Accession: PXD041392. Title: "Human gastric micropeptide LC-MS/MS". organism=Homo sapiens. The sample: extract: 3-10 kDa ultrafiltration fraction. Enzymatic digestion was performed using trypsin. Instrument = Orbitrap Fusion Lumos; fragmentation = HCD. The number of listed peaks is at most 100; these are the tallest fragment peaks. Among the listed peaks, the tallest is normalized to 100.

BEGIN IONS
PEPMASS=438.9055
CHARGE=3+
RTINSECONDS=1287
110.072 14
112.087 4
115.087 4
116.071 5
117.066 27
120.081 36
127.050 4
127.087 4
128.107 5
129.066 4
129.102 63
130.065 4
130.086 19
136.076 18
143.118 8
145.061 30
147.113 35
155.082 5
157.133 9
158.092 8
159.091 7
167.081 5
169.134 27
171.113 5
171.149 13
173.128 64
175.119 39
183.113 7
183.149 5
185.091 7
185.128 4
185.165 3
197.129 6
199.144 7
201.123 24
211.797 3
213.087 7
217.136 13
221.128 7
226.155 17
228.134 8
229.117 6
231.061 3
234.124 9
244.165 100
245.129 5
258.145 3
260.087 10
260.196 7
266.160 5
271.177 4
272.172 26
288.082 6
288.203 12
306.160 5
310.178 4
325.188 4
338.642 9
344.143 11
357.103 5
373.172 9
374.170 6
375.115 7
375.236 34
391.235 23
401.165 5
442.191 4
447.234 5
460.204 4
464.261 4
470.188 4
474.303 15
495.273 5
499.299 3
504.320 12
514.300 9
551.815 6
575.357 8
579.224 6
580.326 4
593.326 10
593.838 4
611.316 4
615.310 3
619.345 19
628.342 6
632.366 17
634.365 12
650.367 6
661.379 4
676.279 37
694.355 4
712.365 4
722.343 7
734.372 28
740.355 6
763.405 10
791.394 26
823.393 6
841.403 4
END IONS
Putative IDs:
- [Delta:H(2)C(2)]-EGIREETVSLR: fairly confident
Error: +0.6 ppm
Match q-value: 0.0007
From protein: Proteasome subunit beta type-1 (PSMB1, P20618)
Protein positions: 229-239
Species: Homo sapiens
Neutral mass: 1313.695 Da
Order taken from the database: R4-E5
Peak assignments: y1 175.119 | y2 288.203 | y3 375.236 | y4 474.303 | y5 575.357 | y8²⁺ 495.273 | y9²⁺ 551.815 | y10²⁺ 580.326 | b2 213.087 | b5 611.316 | b5²⁺ 306.160 | b6 740.355 | b7 841.403 | y1-NH3 158.092 | y2-NH3 271.177 | b4-H2O 464.261 | b6-H2O 722.343 | b7-H2O 823.393 | a2 185.091 | a6 712.365 | imm R-NH3 112.087